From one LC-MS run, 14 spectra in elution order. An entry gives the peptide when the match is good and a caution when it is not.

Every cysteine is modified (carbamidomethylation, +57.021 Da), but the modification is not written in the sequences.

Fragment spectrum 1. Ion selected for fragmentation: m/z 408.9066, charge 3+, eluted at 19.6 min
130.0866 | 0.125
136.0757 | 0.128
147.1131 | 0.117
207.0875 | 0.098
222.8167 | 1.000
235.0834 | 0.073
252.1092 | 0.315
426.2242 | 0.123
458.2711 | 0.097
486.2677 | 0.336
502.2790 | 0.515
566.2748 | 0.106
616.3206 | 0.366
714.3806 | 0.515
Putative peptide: LRSEIDHVKK (90%)
Monoisotopic mass: 1223.6986 Da | Error: -0.5 ppm | Share of listed intensity explained: 34% | Bond coverage: 4 of 9 | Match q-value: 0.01
Peak assignments: y1 +K = 147.1131; b4 = 486.2677; b6 +ID = 714.3806; b7^2 +H = 426.2242; y1-NH3 = 130.0866; a4 = 458.2711

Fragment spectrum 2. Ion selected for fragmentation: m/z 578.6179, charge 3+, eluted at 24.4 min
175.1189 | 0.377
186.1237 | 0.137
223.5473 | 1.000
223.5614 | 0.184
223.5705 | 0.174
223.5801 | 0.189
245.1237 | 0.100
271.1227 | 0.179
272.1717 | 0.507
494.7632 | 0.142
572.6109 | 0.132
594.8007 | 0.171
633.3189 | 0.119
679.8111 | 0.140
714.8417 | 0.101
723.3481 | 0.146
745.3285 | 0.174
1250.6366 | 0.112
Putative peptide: none found

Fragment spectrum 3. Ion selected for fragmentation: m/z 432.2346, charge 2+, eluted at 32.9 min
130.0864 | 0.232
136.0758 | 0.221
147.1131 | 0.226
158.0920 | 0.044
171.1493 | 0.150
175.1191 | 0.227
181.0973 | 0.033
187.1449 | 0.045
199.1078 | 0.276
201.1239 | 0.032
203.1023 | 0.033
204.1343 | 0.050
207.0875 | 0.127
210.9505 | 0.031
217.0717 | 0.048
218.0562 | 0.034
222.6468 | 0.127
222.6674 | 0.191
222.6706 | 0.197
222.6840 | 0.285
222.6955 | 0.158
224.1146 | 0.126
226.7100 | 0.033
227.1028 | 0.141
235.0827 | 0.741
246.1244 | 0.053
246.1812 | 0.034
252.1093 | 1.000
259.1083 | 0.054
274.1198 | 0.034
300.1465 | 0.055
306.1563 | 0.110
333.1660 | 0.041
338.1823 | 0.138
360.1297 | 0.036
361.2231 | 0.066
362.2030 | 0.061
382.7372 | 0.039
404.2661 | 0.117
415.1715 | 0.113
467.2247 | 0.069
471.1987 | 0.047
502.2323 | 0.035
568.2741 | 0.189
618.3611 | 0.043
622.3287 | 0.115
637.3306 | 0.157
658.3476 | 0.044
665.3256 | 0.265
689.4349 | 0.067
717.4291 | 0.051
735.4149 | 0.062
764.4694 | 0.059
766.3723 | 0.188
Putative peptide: VVPTEYR (85%)
Monoisotopic mass: 862.4549 Da | Error: -0.3 ppm | Share of listed intensity explained: 19% | Bond coverage: 5 of 6 | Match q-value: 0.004
Peak assignments: y1 +R = 175.1191; y2 +Y = 338.1823; y3 +E = 467.2247; y4 +T = 568.2741; y5 +P = 665.3256; y5^2 = 333.1660; y1-NH3 = 158.0920; a2 = 171.1493; immonium Y = 136.0758

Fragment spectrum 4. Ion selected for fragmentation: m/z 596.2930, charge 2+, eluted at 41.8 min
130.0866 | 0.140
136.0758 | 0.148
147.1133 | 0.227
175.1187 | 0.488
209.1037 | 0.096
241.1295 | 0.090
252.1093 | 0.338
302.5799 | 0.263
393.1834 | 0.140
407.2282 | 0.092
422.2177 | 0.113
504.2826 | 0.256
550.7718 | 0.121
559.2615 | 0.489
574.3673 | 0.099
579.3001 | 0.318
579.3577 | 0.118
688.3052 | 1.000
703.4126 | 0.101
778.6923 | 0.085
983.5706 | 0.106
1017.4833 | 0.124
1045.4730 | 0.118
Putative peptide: TRWDEPPYK (80%)
Peak assignments: y1 +K = 147.1133; y3 +PY = 407.2282; y4 +P = 504.2826; b4 = 559.2615; b5 +E = 688.3052; b6^2 +P = 393.1834; b8 +PY = 1045.4730; y1-NH3 = 130.0866; b2-NH3 = 241.1295; a8 = 1017.4833; immonium Y = 136.0758

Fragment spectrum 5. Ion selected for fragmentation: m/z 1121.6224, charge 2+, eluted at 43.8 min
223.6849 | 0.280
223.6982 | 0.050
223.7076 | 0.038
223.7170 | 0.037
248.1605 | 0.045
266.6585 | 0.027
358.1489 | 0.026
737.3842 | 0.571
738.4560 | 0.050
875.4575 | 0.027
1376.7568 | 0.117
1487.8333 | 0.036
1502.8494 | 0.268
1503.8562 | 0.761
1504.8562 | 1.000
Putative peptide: not identified

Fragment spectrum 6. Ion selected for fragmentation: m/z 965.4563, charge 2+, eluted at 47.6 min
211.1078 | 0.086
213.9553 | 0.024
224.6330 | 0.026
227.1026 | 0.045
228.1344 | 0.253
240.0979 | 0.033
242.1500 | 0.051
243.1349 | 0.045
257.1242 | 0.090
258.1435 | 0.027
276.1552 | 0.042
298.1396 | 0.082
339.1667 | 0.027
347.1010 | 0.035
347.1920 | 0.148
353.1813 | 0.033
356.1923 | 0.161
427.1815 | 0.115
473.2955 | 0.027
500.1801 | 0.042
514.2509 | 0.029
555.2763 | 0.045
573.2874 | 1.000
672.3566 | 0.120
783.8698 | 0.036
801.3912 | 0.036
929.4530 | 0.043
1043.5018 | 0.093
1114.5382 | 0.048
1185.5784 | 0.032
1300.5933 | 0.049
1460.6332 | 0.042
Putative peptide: no peptide assigned

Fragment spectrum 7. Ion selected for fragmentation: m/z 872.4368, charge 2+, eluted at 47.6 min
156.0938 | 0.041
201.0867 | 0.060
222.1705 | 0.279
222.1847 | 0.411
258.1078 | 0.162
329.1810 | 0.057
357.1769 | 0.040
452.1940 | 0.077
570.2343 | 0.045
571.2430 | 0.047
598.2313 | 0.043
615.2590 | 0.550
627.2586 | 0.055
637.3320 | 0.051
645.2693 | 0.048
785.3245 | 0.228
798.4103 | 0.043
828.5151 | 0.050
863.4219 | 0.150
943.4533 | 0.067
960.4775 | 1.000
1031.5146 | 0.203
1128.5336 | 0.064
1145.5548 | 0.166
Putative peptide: no reliable match

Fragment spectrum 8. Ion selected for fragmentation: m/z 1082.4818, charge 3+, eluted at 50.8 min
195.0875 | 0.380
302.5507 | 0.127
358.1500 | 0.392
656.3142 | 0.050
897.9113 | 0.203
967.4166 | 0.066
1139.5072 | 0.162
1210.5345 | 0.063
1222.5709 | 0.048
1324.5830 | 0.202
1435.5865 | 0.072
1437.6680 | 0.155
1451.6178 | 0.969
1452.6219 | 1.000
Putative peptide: no reliable match

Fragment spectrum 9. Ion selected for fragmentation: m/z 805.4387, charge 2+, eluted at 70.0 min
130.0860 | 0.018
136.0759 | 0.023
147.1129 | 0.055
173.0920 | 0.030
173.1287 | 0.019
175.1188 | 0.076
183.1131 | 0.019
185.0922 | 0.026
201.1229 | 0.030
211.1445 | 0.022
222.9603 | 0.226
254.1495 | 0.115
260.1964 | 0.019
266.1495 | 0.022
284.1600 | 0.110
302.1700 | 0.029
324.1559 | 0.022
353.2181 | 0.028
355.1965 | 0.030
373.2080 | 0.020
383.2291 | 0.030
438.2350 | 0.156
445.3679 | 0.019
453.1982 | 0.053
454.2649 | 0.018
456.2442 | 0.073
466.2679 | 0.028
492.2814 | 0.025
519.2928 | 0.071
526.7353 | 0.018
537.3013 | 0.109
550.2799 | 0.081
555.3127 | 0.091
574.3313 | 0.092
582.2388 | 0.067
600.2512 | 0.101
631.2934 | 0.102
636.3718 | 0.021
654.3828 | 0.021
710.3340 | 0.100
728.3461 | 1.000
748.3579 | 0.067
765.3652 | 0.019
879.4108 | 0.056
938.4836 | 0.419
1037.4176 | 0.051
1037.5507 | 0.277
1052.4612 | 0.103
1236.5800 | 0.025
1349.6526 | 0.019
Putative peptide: ATVTTVVPLPPEEEK (99%)
Monoisotopic mass: 1608.8611 Da | Error: +1.1 ppm | Share of listed intensity explained: 64% | Bond coverage: 7 of 14 | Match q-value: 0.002
Peak assignments: y1 +K = 147.1129; y5 = 631.2934; y6 +P = 728.3461; y8 +PL = 938.4836; y9 +V = 1037.5507; b2 +AT = 173.0920; b4 +VT = 373.2080; y1-NH3 = 130.0860; y6-H2O = 710.3340; b3-H2O = 254.1495; b4-H2O = 355.1965; b5-H2O = 456.2442; b6-H2O = 555.3127; b7-H2O = 654.3828; internal-TV-CO = 173.1287; internal-TV-H2O = 183.1131; internal-TV = 201.1229; internal-PL = 211.1445; internal-TVT-H2O = 284.1600; internal-TVT = 302.1700; internal-PPE = 324.1559; internal-PPEE = 453.1982; internal-PPEEE = 582.2388

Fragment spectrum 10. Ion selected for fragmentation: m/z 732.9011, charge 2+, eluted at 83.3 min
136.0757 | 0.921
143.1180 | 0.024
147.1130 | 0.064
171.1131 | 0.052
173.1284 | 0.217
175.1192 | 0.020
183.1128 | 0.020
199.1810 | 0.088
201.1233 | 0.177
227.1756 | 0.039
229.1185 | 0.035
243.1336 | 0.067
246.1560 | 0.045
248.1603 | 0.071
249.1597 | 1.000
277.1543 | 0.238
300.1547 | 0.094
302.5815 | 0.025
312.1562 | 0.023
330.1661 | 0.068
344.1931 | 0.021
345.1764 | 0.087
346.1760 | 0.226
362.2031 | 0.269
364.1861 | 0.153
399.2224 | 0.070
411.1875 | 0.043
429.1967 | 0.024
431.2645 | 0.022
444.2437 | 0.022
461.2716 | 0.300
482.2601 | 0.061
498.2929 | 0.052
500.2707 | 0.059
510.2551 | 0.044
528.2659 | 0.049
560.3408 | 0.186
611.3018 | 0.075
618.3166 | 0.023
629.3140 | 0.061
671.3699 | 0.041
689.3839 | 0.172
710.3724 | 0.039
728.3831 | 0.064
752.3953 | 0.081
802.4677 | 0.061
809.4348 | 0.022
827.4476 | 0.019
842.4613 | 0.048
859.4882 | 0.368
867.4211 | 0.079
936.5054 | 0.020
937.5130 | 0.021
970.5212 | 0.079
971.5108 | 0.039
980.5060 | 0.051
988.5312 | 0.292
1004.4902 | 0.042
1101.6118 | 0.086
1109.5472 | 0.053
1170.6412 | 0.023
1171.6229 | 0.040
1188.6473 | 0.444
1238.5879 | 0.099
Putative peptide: none found
A peptide near this m/z would explain some peaks: LLEELDYTLEAR/2 at m/z 732.88, with y1 = 175.1192; b2 = 227.1756; y2 = 246.1560; y6 = 752.3953; y7 = 867.4211; y8 = 980.5060; y9 = 1109.5472; y10 = 1238.5879

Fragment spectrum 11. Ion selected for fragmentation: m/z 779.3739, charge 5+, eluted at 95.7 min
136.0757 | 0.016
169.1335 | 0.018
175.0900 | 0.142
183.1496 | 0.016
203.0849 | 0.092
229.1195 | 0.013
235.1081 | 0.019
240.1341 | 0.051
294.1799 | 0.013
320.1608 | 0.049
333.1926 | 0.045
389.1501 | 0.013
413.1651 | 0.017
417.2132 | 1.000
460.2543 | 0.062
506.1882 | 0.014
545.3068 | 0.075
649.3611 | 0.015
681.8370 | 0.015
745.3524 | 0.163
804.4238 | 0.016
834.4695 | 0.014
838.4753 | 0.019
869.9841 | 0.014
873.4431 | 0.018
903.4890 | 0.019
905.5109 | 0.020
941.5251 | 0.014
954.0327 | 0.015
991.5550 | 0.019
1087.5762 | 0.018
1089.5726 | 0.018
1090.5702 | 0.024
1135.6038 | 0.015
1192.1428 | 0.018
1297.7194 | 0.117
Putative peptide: AMADFGDDEYKHMLCVEAAAIEKPITLKPGEEWK (90%)
Monoisotopic mass: 3891.8522 Da | Error: -4.9 ppm | Share of listed intensity explained: 32% | Bond coverage: 10 of 33 | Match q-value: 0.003
Peak assignments: y2 +WK = 333.1926; y6 = 745.3524; y7 +K = 873.4431; y9 +TL = 1087.5762; y11 +PI = 1297.7194; y11^2 = 649.3611; y14^2 +IEK = 834.4695; y15^2 +A = 869.9841; y16^2 +A = 905.5109; b2 +AM = 203.0849; b4 +AD = 389.1501; a2 = 175.0900; internal-PGEE = 413.1651; immonium Y = 136.0757

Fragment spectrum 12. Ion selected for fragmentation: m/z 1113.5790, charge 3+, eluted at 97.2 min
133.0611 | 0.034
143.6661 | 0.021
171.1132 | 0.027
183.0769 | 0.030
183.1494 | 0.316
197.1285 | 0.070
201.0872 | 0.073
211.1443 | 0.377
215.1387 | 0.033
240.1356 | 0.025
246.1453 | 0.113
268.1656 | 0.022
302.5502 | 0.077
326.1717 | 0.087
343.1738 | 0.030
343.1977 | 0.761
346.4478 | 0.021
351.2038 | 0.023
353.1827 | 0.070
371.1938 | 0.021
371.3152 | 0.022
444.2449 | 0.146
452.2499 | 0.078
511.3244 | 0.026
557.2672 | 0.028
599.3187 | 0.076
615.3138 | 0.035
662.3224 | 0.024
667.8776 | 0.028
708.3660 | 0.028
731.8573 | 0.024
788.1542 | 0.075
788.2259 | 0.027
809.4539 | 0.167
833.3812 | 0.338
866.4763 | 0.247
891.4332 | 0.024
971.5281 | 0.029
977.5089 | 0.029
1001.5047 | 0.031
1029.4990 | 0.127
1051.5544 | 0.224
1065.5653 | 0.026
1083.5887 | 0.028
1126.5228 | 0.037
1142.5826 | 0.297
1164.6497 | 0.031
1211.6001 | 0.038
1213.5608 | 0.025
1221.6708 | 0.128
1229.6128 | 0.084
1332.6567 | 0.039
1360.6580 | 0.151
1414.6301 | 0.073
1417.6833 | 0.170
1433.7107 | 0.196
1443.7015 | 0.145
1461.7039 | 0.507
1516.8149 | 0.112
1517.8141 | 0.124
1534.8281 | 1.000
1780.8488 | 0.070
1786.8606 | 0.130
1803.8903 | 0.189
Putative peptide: no confident match

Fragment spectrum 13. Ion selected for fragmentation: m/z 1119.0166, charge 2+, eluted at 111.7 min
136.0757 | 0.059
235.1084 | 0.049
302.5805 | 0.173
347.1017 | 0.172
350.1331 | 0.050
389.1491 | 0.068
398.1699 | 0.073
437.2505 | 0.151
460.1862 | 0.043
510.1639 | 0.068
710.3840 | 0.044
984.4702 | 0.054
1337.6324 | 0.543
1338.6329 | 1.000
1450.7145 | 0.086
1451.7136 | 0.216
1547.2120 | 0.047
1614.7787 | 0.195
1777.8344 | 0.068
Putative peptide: unassigned

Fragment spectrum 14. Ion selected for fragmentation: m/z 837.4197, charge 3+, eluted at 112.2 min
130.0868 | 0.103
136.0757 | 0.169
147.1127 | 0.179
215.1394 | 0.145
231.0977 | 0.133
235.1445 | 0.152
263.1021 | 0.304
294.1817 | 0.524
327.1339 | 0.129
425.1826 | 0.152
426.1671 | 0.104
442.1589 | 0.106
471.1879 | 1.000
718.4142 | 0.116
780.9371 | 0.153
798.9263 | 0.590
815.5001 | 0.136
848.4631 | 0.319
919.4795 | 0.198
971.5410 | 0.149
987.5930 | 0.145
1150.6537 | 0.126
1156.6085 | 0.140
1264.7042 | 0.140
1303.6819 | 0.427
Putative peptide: EPFDYYVFGQNYIRPLVDFK (90%)
Monoisotopic mass: 2509.2318 Da | Error: +2.2 ppm | Share of listed intensity explained: 69% | Bond coverage: 8 of 19 | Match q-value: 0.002
Peak assignments: y1 +K = 147.1127; y2 +F = 294.1817; y6 = 718.4142; y8 +IR = 987.5930; y9 +Y = 1150.6537; y10 +N = 1264.7042; y13^2 +FGQ = 798.9263; y14^2 +V = 848.4631; y1-NH3 = 130.0868; b4-H2O = 471.1879; internal-FD = 263.1021; internal-YY = 327.1339; internal-FDY = 426.1671; internal-DYY = 442.1589; immonium Y = 136.0757

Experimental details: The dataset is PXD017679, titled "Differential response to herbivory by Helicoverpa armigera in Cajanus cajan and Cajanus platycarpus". Sample organism: Cajanus cajan. Sample details: material: leaf. The proteins had been digested by trypsin. The peptides were measured on Q Exactive HF.